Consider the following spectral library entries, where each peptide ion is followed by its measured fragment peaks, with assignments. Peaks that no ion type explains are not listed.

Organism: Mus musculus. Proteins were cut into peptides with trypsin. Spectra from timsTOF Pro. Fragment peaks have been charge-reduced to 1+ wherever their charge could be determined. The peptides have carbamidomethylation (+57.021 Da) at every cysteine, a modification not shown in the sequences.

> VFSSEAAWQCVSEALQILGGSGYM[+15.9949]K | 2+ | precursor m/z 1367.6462
514.233 2 (y(4))
601.268 1 (y(5))
621.287 2 (b(6))
658.285 3 (y(6))
692.323 2 (b(7))
715.308 11 (y(7))
828.391 6 (y(8))
878.404 3 (b(8))
941.477 3 (y(9))
1006.464 1 (b(9))
1069.532 2 (y(10))
1253.665 1 (y(12))
2734.277 100 (p)
Confidence: confident, 99%